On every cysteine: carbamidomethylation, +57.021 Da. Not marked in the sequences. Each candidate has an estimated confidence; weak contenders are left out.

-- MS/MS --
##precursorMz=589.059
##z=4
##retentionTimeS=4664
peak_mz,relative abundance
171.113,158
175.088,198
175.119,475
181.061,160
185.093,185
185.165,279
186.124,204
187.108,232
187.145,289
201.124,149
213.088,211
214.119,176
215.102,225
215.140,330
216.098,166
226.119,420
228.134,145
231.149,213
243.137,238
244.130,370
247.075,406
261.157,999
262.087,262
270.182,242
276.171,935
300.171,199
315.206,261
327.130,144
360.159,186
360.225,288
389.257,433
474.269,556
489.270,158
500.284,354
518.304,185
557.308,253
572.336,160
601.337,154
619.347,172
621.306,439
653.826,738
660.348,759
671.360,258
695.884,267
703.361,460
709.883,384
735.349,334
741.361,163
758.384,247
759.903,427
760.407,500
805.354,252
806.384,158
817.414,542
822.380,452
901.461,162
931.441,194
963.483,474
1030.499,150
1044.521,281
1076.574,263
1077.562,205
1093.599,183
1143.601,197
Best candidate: FKIETETNLKDVLSNM(+15.99)NVNK - firm, 99%
Modifications: oxidation on M16; Formula: C101H169N27O35S; Monoisotopic mass: 2352.1995 Da; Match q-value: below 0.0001
Fragment matches: b3-H2O++ at 186.124 | int DV-CO at 187.108 | int LS at 201.124 | int NV at 214.119 | int DV at 215.102 | int IE-CO at 215.140 | int TN at 216.098 | int NL at 228.134 | int IE at 243.137 | y2-NH3 at 244.130 | y2 at 261.157 | int NM(+15.99) at 262.087 | b2 at 276.171 | y3 at 360.225 | b3 at 389.257 | y4 at 474.269 | b4-H2O at 500.284 | b4 at 518.304 | y5-CH4SO at 557.308 | b5-H2O at 601.337 | b5 at 619.347 | y5 at 621.306 | b11++ at 660.348 | b12++ at 709.883 | y6 at 735.349 | y7-CH4SO at 758.384 | y7-NH3 at 805.354 | y7 at 822.380 | b8 at 963.483 | b9 at 1076.574

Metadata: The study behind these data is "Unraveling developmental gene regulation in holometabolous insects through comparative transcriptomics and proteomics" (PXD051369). organism=Bombyx mori. Sample details: material: whole animal; time: pupa, day 3 post-pupation; stage: pupa. The peptides result from digestion with trypsin. Fragmentation by HCD; spectra measured on Orbitrap Exploris 480.